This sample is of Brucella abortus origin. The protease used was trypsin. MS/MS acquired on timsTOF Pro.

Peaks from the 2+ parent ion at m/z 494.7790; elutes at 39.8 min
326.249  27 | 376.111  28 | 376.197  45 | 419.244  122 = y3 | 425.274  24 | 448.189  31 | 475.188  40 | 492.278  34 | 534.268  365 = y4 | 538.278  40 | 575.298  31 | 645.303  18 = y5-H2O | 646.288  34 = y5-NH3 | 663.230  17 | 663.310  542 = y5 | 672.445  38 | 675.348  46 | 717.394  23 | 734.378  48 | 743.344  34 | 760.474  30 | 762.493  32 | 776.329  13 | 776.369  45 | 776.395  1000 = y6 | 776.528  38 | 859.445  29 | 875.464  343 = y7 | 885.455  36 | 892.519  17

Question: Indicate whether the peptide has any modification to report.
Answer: No, none to report.

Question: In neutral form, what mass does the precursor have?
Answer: Subtract 1.00728 from the m/z and multiply the result by 2: 987.543 Da.

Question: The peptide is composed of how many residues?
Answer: Residues: 8.

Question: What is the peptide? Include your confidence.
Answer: LVIEDMLR, very high

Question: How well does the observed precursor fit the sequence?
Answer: The calculated value is m/z 494.7784, and the resulting error is +1.2 ppm.